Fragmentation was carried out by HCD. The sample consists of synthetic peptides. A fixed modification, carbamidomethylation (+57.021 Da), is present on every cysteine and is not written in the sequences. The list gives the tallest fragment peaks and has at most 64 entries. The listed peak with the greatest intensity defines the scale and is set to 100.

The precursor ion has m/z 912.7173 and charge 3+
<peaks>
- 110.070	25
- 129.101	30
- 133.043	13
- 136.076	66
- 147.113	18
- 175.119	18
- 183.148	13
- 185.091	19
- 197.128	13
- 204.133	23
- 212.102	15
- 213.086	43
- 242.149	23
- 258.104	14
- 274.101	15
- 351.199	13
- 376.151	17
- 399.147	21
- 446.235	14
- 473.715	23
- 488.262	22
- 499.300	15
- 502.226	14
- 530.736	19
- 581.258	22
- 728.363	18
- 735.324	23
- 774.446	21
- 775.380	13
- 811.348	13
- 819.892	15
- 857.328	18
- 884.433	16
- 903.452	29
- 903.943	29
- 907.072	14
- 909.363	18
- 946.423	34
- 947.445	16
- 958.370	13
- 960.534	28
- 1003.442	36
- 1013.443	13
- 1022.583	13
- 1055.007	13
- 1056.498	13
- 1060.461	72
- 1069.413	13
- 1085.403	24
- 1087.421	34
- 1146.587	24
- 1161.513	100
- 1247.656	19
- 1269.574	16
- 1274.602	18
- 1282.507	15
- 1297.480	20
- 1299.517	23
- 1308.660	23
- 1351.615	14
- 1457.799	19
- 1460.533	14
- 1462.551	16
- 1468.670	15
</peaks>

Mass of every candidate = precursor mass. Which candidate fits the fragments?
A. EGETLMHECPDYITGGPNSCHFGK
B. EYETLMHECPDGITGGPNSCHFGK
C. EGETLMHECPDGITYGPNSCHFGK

A - EGETLMHECPDYITGGPNSCHFGK.

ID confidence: confident
Assignments: y11 at 1161.51, y10 at 1060.46, immonium Y at 136.08, internal PD at 213.09, y9 at 1003.44, b9 at 1087.42, y8 at 946.42, y1-H2O at 129.10, immonium H at 110.07, y8^2 at 473.72, y2 at 204.13, b11 at 1299.52, y6 at 735.32, y4 at 488.26, y11^2 at 581.26, b4-H2O at 399.15, internal PD-CO at 185.09, y10^2 at 530.74, y1 at 147.11, y12 at 1274.60, internal PDY at 376.15, b12 at 1462.55, internal PN at 212.10, y9^2 at 502.23, immonium C(cam) at 133.04, b9-H2O at 1069.41, y3 at 351.20